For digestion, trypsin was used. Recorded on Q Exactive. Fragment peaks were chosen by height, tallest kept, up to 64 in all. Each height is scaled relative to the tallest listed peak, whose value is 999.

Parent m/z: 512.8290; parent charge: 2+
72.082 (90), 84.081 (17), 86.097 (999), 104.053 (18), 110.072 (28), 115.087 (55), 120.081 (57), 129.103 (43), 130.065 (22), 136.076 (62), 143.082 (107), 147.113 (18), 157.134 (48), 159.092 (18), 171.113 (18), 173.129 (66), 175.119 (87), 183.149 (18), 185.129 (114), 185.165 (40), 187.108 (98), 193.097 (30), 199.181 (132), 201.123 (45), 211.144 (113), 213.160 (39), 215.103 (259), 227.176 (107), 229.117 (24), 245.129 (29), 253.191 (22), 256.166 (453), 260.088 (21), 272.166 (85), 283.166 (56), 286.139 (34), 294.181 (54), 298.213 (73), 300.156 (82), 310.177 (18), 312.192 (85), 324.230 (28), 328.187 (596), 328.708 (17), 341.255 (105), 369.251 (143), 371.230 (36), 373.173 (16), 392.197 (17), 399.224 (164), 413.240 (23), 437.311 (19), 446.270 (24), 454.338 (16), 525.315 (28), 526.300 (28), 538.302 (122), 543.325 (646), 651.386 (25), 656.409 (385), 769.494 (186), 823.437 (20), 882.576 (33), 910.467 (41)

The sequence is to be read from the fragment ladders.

A neutral mass of 1023.643 Da follows from the precursor at m/z 512.8290 with charge 2+.

y series, C-terminal end first, starting from the mass of water plus a proton (19.018):
y1 175.119: +156.101 = R
y? 446.270: +271.151 = an unassigned stretch
y? 543.325: +97.055 = P
y? 656.409: +113.084 = L/I
y? 769.494: +113.085 = L/I
y? 882.576: +113.082 = L/I
From the last y ion up to MH+: 142.07 = perhaps A + A

b ladder, read from the N-terminal end, beginning with a proton (1.007):
b2 143.082: +142.075 = perhaps A + A
b3 256.166: +113.084 = L/I
b4 369.251: +113.085 = L/I

The steps fix {142.075}LLLP{271.151}R, where a mass stands for residues that they leave open. Mass does not tell L from I, so L stands for either.

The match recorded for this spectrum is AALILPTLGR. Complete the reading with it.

- AA: calculated 142.074, observed 142.075
- TLG: calculated 271.153, observed 271.151
Whole peptide: calculated 1023.644 Da, measured 1023.643.

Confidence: 0.99
Explained peaks:
- 86.097: immonium L/I
- 115.087: a(2)
- 143.082: b(2)
- 157.134: int. AL-CO
- 171.113: int. LG
- 175.119: y(1)
- 183.149: int. LP-CO
- 185.129: int. AL
- 199.181: int. LI-CO
- 211.144: int. LP
- 227.176: int. LI
- 256.166: b(3)
- 272.166: y(5)++
- 298.213: int. ALI
- 312.192: int. LPT
- 324.230: int. ILP
- 328.708: y(6)++
- 341.255: a(4)
- 369.251: b(4)
- 437.311: int. LILP
- 446.270: y(4)
- 525.315: y(5)-H2O
- 526.300: y(5)-NH3
- 543.325: y(5)
- 656.409: y(6)
- 769.494: y(7)
- 882.576: y(8)
Probable second peptide in the scan: ISGDIPFFK, 2+, precursor 512.28. Ions: y(1) 147.113, b(2) 201.123, y(2) 294.181, b(4) 373.173, y(4) 538.302, y(5) 651.386, y(7) 823.437, y(8) 910.467